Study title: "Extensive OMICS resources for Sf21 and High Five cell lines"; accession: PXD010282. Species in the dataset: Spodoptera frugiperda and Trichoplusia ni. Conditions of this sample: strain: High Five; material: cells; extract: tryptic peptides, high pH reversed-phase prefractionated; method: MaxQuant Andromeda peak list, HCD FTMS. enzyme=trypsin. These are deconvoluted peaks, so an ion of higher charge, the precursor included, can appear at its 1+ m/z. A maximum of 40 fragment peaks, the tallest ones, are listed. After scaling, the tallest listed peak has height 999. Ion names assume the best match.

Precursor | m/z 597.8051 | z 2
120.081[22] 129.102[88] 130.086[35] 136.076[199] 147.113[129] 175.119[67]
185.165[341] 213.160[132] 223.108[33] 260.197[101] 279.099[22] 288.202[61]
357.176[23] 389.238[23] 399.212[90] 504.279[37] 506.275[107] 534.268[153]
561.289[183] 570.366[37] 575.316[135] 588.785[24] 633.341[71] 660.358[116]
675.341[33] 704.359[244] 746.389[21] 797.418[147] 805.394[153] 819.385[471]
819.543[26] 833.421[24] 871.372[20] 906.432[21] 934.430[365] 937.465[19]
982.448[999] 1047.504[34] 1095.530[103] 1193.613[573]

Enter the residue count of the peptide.
10 residues.

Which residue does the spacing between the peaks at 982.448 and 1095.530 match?
The two peaks differ by 113.082; this matches leucine or isoleucine (L/I), residue mass 113.084.

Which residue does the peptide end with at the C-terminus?
Arginine (R)

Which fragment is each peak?
175.119 -> y1, 288.202 -> y2, 504.279 -> y4, 575.316 -> y5, 704.359 -> y6, 819.385 -> y7, 982.448 -> y8, 1095.530 -> y9, 213.160 -> b2, 185.165 -> a2, 279.099 -> internal-YD, 136.076 -> Imm-Y

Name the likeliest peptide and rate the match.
{"VLYDEASELR": 0.99}

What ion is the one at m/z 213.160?
That peak, m/z 213.160, is b2: the first 2 residues (VL), charge 1+.

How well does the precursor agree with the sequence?
Theoretical m/z = 597.8037, thus error = +2.4 ppm.